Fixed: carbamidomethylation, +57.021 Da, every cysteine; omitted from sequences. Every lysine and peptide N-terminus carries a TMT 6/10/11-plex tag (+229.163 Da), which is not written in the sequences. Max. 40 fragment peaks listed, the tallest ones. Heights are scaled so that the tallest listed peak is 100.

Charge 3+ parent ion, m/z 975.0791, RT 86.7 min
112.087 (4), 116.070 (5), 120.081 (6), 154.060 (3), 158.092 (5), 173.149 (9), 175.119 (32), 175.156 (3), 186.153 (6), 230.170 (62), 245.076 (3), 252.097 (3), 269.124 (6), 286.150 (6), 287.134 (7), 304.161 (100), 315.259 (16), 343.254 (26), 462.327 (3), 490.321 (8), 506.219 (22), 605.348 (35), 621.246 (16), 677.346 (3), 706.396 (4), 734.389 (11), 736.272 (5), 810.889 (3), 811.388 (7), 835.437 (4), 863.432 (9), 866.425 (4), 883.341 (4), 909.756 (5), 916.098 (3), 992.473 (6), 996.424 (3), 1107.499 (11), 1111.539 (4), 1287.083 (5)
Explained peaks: [(175.119, "y(1)"), (304.161, "y(2)"), (506.219, "y(4)"), (621.246, "y(5)"), (736.272, "y(6)"), (883.341, "y(7)"), (996.424, "y(8)"), (677.346, "y(9) 2+"), (343.254, "b(1)"), (490.321, "b(2)"), (605.348, "b(3)"), (734.389, "b(4)"), (863.432, "b(5)"), (992.473, "b(6)"), (1107.499, "b(7)"), (158.092, "y(1)-NH3"), (286.150, "y(2)-H2O"), (287.134, "y(2)-NH3"), (315.259, "a(1)"), (462.327, "a(2)"), (706.396, "a(4)"), (835.437, "a(5)"), (245.076, "DE internal"), (112.087, "R-NH3 immonium"), (120.081, "F immonium"), (230.170, "intact tag")]
Best candidate: LFDEEEDS(+79.97)S(+79.97)EKLFDDSDER (99%)
Modified residues: phosphorylation on S8 and phosphorylation on S9; Formula: C112[13C]8H183N25[15N]2O53P2; Mass error: +0.5 ppm; Bonds covered: 15 of 18; Observed mass: 2922.215 Da; Stretches of unproven order: S8-E10, S16-D17

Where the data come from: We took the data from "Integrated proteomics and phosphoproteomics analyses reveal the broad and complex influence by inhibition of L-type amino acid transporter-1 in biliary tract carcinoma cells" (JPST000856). The sample material stems from Homo sapiens. Recorded for this sample: strain: KKU-055; material: biliary tract cancer cells; extract: IMAC phosphopeptide enrichment. enzyme=trypsin. Spectrometer: Q Exactive.